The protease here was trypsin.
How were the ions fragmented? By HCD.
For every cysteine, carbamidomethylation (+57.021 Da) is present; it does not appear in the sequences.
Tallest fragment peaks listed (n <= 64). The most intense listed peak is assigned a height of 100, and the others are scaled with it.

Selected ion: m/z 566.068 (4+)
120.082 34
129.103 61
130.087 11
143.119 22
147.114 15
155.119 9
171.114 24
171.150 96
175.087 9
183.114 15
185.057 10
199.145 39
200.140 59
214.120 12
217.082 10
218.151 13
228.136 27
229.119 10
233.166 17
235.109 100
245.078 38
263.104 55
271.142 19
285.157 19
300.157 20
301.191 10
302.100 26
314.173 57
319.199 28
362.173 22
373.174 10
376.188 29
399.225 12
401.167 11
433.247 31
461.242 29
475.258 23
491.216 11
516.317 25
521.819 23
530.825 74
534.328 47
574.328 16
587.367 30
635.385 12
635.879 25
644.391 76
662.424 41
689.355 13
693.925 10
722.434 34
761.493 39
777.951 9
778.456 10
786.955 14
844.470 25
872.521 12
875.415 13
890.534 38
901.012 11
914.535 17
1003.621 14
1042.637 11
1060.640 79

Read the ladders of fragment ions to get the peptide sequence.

Charge 4+ and m/z 566.068 put the neutral mass of the precursor at 2260.243 Da.

For the y series, read from the C-terminus and start from water plus a proton (19.018):
y1 147.114: +128.096 = K
y2 218.151: +71.037 = A
y3 319.199: +101.048 = T
y5 534.328: +215.129 = tentatively K + S, order unknown
y6 662.424: +128.096 = K
y7 761.493: +99.069 = V
y8 890.534: +129.041 = E
y9 1003.621: +113.087 = L/I
y10 1060.640: +57.019 = G
The last y ion falls 1200.61 short of MH+, which corresponds to a gap that this step does not resolve

We read the b series from the N-terminus, starting from a proton (1.007):
b2 199.145: +198.138 = a gap consistent with V + V
b3 314.173: +115.028 = D
b4 461.242: +147.069 = F
b5 574.328: +113.086 = L/I
b6 689.355: +115.027 = D
b 875.415: +186.060 = tentatively W, or A + D, or E + G, order unknown

The complement of y 1060.640 lies 326.20 from b 875.415: a gap that this step does not resolve

Partial sequence: [198.138]DFLD[186.060][326.20]GLEVK[215.129]TAK. L stands for leucine or isoleucine, which have the same mass.

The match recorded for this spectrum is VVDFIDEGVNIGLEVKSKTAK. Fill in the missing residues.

198.138 = VV (calculated 198.137)
186.060 = EG (calculated 186.064)
326.20 = VNI (calculated 326.195)
215.129 = SK (calculated 215.127)
Calculated mass 2260.231 Da; observed 2260.243 Da.

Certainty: very high
What each peak is: 147.114 = y1, 218.151 = y2, 319.199 = y3, 534.328 = y5, 662.424 = y6, 761.493 = y7, 890.534 = y8, 1003.621 = y9, 1060.640 = y10, 530.825 = y10²⁺, 587.367 = y11²⁺, 644.391 = y12²⁺, 693.925 = y13²⁺, 722.434 = y14²⁺, 786.955 = y15²⁺, 844.470 = y16²⁺, 901.012 = y17²⁺, 199.145 = b2, 314.173 = b3, 461.242 = b4, 574.328 = b5, 689.355 = b6, 875.415 = b8, 129.103 = y1-H2O, 130.087 = y1-NH3, 200.140 = y2-H2O, 301.191 = y3-H2O, 516.317 = y5-H2O, 872.521 = y8-H2O, 1042.637 = y10-H2O, 521.819 = y10-H2O²⁺, 635.385 = y12-H2O²⁺, 635.879 = y12-NH3²⁺, 777.951 = y15-H2O²⁺, 171.150 = a2, 433.247 = a4, 143.119 = int. IG-CO, 171.114 = int. IG, 214.120 = int. VN, 217.082 = int. DE-CO, 228.136 = int. NI, 229.119 = int. ID, 235.109 = int. DF-CO, 245.078 = int. DE, 263.104 = int. DF, 271.142 = int. GVN, 285.157 = int. NIG, 300.157 = int. GLE, 302.100 = int. DEG, 362.173 = int. VDF, 376.188 = int. DFI, 399.225 = int. GLEV, 401.167 = int. DEGV, 475.258 = int. VDFI, 491.216 = int. DFID, 120.082 = imm. F, 778.456 = y15-H2O²⁺+i